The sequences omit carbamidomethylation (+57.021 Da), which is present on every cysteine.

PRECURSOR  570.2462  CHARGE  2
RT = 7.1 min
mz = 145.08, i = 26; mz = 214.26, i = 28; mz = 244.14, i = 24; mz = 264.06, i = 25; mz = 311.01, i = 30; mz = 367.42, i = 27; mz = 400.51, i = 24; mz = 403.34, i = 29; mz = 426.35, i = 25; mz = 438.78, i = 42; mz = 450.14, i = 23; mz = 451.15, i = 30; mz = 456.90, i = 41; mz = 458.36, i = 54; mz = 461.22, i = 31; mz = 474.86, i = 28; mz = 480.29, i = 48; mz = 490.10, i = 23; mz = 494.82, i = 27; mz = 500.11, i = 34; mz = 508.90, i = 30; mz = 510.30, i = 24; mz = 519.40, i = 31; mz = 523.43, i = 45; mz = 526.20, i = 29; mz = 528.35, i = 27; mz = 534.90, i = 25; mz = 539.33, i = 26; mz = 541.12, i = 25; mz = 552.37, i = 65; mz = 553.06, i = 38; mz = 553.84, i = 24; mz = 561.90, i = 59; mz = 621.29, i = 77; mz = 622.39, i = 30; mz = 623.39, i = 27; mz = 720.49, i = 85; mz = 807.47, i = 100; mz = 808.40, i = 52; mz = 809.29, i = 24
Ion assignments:
244.14 y2 +PK
461.22 y4 +GC
621.29 y5 +C
720.49 y6 +V
807.47 y7 +S
145.08 b2 +GS
519.40 b6
214.26 b3-H2O
622.39 y5 13C
808.40 y7 13C
Suggested sequence: GSSTSVCGCPK 0.99
Modified residues: only the fixed ones | Molecular formula: C43H74N14O18S2 | Bonds covered: 6 of 10 | Source protein: Pyrophosphate--fructose 6-phosphate 1-phosphotransferase (PFKII, A0A125YKV6) | Protein positions: 251-261 | Protein's organism: Toxoplasma gondii

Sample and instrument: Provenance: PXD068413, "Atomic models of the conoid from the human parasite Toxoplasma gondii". organism=Toxoplasma gondii. Digestion was done with trypsin. The experiment used Orbitrap Eclipse as its mass spectrometer. Expect fragment mass errors of up to 0.5 m/z.